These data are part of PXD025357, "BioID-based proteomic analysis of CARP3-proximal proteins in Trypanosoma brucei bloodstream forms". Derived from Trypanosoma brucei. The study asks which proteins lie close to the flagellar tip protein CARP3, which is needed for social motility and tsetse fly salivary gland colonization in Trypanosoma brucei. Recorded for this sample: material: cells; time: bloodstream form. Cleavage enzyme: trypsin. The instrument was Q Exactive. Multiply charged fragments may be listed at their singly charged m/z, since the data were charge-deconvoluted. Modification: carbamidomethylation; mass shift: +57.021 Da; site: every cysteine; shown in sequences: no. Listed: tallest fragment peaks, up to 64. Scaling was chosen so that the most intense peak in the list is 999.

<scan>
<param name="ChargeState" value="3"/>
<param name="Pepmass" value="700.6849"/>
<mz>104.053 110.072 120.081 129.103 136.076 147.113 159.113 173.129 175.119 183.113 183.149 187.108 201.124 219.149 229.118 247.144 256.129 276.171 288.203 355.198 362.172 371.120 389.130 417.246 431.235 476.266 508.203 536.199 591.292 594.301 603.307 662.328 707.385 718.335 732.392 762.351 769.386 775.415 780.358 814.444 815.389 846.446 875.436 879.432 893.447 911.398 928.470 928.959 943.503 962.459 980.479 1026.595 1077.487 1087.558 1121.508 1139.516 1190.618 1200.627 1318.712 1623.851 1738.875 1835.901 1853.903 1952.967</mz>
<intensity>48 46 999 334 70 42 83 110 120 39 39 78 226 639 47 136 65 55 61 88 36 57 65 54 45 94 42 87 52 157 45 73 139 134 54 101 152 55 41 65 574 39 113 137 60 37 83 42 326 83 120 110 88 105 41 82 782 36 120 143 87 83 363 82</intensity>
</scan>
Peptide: FVDDTGFKPLTGDIYQQR, probability 99%
Mods: none
Molecular formula: C95H142N24O30
Monoisotopic mass: 2099.0324 Da
Precursor error: +0.2 ppm
Bonds covered: 12 of 17
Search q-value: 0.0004
Source protein: Glucose-6-phosphate 1-dehydrogenase (Tb10.70.5200, Q38BZ6)
Residues: 536-553
Organism: Trypanosoma brucei
Residues the ladder does not order: T5-F7, P9-L10, G12-D13
Assigned peaks: 120.081 = imm. F | 1190.618 = y10+ | 219.149 = a2+ | 1853.903 = y16+ | 201.124 = int. DI-CO | 594.301 = y4+ | 1623.851 = y14+ | 707.385 = y5+ | 879.432 = y7+ | 247.144 = b2+ | 175.119 = y1+ | 1318.712 = y11+ | 980.479 = y8+ | 1738.875 = y15+ | 1835.901 = y16-H2O+ | 1952.967 = y17+ | 136.076 = imm. Y | 389.130 = int. DDTG | 276.171 = int. FK | 229.118 = int. DI | 431.235 = y3+ | 362.172 = b3+